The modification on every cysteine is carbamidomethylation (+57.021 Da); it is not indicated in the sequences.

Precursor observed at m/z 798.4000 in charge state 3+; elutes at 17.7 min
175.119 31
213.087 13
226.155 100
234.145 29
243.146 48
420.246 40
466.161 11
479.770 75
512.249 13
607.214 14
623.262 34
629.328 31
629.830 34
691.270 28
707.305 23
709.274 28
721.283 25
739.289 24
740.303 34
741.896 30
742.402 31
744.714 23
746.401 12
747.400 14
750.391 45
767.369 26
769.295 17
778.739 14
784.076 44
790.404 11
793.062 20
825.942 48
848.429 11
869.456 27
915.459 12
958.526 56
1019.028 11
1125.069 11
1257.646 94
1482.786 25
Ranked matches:
1. (+43.01)-TPDGNKSPAPKPSDLRPGDVSSK | 90%
Modified residues: carbamylation on the N-terminus; Chemical formula: C100H165N31O37; Calculated monoisotopic mass: 2392.1983 Da; Backbone bonds with an ion: 9 of 22; Source protein: Caldesmon (CALD1, Q05682); Organism: Homo sapiens; Neutral mass: 2392.178 Da
Fragment matches: [(234.145, "y2"), (420.246, "y4"), (958.526, "y9"), (479.770, "y9^2+"), (1257.646, "y12"), (629.328, "y12^2+"), (1482.786, "y14"), (741.896, "y14^2+"), (825.942, "y16^2+"), (869.456, "y17^2+"), (1019.028, "y20^2+"), (1125.069, "y22^2+"), (750.391, "y22^3+"), (512.249, "int. PDGNK"), (629.830, "y12^2+ iso1"), (742.402, "y14^2+ iso1")]

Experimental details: Source species: Homo sapiens. Conditions of this sample: material: lung tissue; clinical group: adjacent non-tumor lung; method: label-free LC-MS/MS, Q Exactive, basic reversed-phase fractionation; fraction: bRPLC fraction 08. Cleavage enzyme: trypsin. The fragmentation method was HCD.